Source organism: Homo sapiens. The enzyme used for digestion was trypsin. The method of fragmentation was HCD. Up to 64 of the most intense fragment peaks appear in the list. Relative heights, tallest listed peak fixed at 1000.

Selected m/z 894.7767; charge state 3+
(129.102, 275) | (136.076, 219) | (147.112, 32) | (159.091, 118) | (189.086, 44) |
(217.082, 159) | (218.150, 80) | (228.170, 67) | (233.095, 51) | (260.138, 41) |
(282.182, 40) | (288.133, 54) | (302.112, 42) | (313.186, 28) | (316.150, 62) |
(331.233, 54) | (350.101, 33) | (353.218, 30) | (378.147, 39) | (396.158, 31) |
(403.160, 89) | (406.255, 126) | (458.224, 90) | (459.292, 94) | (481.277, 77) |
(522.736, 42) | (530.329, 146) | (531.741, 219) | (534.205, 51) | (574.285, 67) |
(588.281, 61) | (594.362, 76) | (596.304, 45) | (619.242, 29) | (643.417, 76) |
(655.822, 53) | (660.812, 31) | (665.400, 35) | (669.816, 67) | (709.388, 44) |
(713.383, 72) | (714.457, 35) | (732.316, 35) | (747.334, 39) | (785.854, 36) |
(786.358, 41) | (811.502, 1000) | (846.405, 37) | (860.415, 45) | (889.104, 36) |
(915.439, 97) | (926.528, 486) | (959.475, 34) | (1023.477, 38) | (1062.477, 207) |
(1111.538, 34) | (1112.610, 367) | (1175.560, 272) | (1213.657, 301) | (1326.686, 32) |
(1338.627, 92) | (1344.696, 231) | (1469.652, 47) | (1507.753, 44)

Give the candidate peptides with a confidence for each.
* SEVKPTASDM[+15.9949]LYMTWDPALAQIAK, 99%

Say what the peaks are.
ion	m/z
y1	147.11
y2	218.15
y3	331.23
y4	459.29
y5	530.33
y6	643.42
y8	811.50
y8²⁺	406.26
y9	926.53
y10	1112.61
y11	1213.66
y12	1344.70
y13	1507.75
b2	217.08
b3	316.15
b7	713.38
b9	915.44
b9²⁺	458.22
b10	1062.48
b10²⁺	531.74
b11	1175.56
b11²⁺	588.28
b12	1338.63
b12²⁺	669.82
b13	1469.65
b14²⁺	785.85
y1-H2O	129.10
y12-H2O	1326.69
b10-H2O²⁺	522.74
b12-H2O²⁺	660.81
a2	189.09
prec-NH3³⁺	889.10
int(VK)	228.17
int(MT)	233.10
int(TW-CO)	260.14
int(PAL)	282.18
int(TW)	288.13
int(WD)	302.11
int(LAQ)	313.19
int(SDM[+15.9949])	350.10
int(PALA)	353.22
int(YMT-H2O)	378.15
int(YMT)	396.16
int(TWD)	403.16
int(PALAQ)	481.28
int(MTWD)	534.21
int(PALAQI)	594.36
int(PTASDM[+15.9949])	619.24
immonium Y	136.08
immonium W	159.09
b14²⁺ isotope	786.36

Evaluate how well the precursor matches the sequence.
Theoretical m/z = 894.7766, thus error = +0.1 ppm.

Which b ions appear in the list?
b2, b3, b7, b9, b10, b11, b12, b13 and b14.

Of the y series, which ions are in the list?
y1, y2, y3, y4, y5, y6, y8, y9, y10, y11, y12 and y13.

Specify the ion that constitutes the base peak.
The annotation at m/z 811.502 is y8, which stands for the last 8 residues (PALAQIAK), charge 1+.